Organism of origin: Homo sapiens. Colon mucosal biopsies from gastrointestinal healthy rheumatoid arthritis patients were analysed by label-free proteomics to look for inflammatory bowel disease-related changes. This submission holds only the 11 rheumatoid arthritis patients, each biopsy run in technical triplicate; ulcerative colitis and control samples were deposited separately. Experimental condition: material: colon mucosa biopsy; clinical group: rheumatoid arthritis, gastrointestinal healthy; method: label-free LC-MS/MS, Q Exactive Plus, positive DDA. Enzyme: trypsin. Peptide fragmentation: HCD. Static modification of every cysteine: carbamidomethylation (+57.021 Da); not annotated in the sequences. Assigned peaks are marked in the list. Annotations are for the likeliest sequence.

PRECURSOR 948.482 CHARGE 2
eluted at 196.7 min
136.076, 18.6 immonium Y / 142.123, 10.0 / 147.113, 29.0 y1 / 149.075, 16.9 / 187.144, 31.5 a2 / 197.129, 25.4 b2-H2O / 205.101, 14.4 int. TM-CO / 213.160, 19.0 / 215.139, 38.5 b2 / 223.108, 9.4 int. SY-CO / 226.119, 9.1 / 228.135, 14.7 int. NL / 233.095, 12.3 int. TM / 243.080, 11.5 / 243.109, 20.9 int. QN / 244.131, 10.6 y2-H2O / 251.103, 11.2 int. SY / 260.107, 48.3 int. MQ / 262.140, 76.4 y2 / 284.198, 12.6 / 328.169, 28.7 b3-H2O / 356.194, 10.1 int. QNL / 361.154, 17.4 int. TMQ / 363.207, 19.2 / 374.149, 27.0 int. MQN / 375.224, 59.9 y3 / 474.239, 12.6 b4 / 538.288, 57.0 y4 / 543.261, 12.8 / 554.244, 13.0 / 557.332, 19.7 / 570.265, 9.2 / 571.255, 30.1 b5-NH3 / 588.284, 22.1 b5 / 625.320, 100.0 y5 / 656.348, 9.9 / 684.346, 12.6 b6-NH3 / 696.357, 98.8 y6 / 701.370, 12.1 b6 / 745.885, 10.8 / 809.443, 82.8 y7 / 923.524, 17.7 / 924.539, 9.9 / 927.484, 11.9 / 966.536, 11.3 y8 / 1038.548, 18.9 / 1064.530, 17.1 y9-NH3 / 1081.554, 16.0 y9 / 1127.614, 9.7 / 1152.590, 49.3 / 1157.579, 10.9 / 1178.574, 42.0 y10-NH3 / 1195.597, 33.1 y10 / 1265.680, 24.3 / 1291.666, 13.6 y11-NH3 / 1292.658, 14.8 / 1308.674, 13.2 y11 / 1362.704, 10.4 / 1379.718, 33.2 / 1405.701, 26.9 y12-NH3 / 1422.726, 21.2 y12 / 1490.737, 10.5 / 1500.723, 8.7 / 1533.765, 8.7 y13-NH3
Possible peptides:
1) LTMQNLNDR[+0.9840]LASYLDK 0.99
Monoisotopic mass: 1894.9459 Da | Matched intensity: 74% | Bonds covered: 13 of 15 | Precursor neutral mass: 1894.949 Da